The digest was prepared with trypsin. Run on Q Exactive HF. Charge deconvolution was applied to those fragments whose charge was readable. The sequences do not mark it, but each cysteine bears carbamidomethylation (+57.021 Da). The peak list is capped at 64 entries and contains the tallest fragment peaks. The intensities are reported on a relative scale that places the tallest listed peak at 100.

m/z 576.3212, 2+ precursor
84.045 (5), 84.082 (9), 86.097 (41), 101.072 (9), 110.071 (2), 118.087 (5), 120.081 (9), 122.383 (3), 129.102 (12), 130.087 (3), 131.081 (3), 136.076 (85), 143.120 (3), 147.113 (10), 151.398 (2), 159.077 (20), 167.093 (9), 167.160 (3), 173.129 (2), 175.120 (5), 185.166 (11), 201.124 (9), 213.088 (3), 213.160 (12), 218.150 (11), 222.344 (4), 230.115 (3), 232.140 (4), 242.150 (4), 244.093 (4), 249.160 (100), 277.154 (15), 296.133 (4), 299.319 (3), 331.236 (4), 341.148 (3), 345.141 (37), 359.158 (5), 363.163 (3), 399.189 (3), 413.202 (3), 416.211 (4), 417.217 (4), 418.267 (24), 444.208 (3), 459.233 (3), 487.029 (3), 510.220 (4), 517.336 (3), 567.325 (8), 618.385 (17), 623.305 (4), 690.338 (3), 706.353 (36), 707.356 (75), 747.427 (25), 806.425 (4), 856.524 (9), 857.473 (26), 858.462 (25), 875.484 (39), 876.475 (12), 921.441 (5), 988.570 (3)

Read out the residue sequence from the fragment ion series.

The precursor ion at m/z 576.3212 carries charge 2+, so its neutral mass is 1150.628 Da.

Series: y; read from: C-terminus; start: water plus a proton (19.018):
y1 147.113: +128.095 = K
y2 218.150: +71.037 = A
y3 331.236: +113.086 = L/I
y4 418.267: +87.031 = S
y5 517.336: +99.069 = V
y6 618.385: +101.049 = T
y7 747.427: +129.042 = E
y8 875.484: +128.057 = Q
y9 988.570: +113.086 = L/I
From: last y ion; to: whole peptide (MH+); difference: 163.07 = Y

Sequence matched: YIQETVSLAK (theoretical mass 1150.623 Da). These steps cannot tell L from I.

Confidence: secure, 99%
What each peak is:
147.113,y1+
218.150,y2+
331.236,y3+
418.267,y4+
517.336,y5+
618.385,y6+
747.427,y7+
875.484,y8+
988.570,y9+
277.154,b2+
129.102,y1-H2O+
130.087,y1-NH3+
201.124,y2-NH3+
857.473,y8-H2O+
858.462,y8-NH3+
249.160,a2+
242.150,int(IQ)
341.148,int(QET-H2O)
359.158,int(QET)
84.045,imm(E-H2O)
84.082,imm(K-NH3)
86.097,imm(L/I)
101.072,imm(Q)
136.076,imm(Y)